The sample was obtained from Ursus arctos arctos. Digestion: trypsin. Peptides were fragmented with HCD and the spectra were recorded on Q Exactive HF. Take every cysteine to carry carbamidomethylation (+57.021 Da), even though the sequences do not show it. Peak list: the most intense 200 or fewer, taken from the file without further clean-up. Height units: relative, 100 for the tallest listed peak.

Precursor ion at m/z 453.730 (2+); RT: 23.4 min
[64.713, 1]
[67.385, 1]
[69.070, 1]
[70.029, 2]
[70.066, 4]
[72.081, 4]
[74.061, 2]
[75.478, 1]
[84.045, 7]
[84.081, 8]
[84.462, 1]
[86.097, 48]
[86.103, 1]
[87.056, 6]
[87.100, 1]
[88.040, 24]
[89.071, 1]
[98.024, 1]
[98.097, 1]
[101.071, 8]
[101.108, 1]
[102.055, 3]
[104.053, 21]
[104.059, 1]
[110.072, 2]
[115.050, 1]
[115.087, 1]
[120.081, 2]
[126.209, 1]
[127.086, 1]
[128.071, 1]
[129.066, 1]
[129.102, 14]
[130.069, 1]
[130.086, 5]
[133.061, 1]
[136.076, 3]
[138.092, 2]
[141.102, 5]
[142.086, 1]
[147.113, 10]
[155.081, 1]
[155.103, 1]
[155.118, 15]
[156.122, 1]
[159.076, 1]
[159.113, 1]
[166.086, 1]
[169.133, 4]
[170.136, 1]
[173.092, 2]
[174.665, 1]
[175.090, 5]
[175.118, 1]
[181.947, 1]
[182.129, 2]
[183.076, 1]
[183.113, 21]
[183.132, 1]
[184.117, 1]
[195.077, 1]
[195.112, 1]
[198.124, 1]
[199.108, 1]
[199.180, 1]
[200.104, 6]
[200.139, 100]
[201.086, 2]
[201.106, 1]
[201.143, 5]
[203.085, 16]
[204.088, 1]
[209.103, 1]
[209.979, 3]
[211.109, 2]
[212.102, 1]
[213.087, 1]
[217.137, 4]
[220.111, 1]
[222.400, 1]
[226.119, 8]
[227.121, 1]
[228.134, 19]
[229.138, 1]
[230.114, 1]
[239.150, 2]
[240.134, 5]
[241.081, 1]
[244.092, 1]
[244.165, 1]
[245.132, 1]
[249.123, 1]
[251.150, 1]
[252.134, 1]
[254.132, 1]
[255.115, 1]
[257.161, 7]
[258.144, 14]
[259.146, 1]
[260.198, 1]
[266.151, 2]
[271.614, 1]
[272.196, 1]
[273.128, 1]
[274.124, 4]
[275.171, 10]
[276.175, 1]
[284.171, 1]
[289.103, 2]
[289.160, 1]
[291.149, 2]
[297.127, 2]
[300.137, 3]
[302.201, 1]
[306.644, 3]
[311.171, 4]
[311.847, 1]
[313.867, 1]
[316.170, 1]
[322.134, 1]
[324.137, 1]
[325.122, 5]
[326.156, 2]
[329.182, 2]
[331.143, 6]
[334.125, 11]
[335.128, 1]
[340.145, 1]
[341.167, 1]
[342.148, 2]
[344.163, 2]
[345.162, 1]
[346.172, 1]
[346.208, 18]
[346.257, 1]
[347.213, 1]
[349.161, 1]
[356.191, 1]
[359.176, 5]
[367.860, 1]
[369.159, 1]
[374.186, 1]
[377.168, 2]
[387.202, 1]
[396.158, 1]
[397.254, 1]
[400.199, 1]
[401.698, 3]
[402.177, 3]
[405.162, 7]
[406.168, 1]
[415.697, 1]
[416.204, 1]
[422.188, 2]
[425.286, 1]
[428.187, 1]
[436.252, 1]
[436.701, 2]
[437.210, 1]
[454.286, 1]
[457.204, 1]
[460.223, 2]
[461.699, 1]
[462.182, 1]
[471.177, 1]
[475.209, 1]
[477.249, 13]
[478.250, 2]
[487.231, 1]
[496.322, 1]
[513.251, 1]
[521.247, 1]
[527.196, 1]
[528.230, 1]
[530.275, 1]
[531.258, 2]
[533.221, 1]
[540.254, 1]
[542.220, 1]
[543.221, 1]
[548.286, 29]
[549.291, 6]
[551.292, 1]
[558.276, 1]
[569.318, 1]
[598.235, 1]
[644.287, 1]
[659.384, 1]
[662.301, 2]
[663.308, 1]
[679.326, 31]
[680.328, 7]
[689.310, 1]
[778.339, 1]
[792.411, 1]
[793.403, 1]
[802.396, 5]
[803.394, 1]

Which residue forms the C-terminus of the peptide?
K = lysine.

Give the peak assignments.
y1 147.113 | y2 275.171 | y3 346.208 | y4 477.249 | y5 548.286 | y6 679.326 | y7 792.411 | b2 228.134 | b3 359.176 | y1-H2O 129.102 | y1-NH3 130.086 | y2-H2O 257.161 | y2-NH3 258.144 | y3-NH3 329.182 | y4-NH3 460.223 | y5-NH3 531.258 | y6-NH3 662.301 | b2-NH3 211.109 | b3-H2O 341.167 | b3-NH3 342.148 | a1 87.056 | a2 200.139 | internal MA-CO 175.090 | internal AQ 200.104 | internal MA 203.085 | internal LM-CO 217.137 | internal LM 245.132 | internal AMA 274.124 | internal LMA 316.170 | internal MAQ 331.143 | internal MAM 334.125 | internal AMAQ 402.177 | internal MAMA 405.162 | imm Q-NH3 84.045 | imm K-NH3 84.081 | imm L/I 86.097 | imm Q 101.071 | imm K 101.108 | imm M 104.053 | imm L/I isotope 87.100 | internal AQ isotope 201.106 | a2 isotope 201.143 | internal MA isotope 204.088 | b2 isotope 229.138 | y2-NH3 isotope 259.146 | y2 isotope 276.175 | internal MAM isotope 335.128 | y3 isotope 347.213 | internal MAMA isotope 406.168 | y4 isotope 478.250 | y5 isotope 549.291 | y6-NH3 isotope 663.308 | y6 isotope 680.328

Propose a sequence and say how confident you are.
NLMAMAQK
Assignment confidence: 99%